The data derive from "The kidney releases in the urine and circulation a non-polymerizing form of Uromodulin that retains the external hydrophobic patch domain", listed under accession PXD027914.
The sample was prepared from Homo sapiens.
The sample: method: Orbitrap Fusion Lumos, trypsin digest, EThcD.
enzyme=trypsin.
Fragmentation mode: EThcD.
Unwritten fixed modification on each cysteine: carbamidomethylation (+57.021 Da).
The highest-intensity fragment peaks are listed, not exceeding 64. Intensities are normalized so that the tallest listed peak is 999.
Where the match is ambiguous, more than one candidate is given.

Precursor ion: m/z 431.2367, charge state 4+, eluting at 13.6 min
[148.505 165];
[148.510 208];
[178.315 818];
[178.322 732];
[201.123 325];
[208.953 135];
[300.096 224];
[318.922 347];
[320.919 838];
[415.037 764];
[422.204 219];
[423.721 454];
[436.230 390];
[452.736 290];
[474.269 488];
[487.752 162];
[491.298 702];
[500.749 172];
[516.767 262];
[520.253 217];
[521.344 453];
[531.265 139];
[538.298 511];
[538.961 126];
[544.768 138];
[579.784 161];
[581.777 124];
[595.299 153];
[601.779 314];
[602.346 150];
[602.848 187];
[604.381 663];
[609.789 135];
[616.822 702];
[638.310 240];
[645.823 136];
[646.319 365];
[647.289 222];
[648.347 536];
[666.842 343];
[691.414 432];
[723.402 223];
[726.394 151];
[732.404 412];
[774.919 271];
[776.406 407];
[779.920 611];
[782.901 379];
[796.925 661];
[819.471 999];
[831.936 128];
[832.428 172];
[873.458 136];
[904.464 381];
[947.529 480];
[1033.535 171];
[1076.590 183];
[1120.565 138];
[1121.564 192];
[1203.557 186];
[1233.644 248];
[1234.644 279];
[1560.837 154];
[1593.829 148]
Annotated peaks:
ion	m/z
internal LS	201.123
z7(2+)	452.736
b4	474.269
c4	491.298
z8(2+)	516.767
z4	520.253
c9(2+)	538.298
c10(2+)	602.346
c10(2+) M+1	602.848
c5	604.381
z10(2+)	616.822
z5	648.347
c6	691.414
c12(2+)	732.404
z6	776.406
z13(2+)	779.920
c13(2+)	796.925
c7	819.471
z7	904.464
c8	947.529
z8+H	1033.535
z9+H	1120.565
z9+H M+1	1121.564
z10+H	1233.644
z10+H M+1	1234.644
Peptide call: FKPTLSQQQKYPEK
Confidence: secure, 99%
Mods: none
Chemical formula: C79H124N20O23
Monoisotopic mass: 1720.9148 Da
Precursor error: +1.7 ppm
Explained intensity: 49%
Bond coverage: 10 of 13
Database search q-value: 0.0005
Order taken from the database: K2-T4, Y11-P12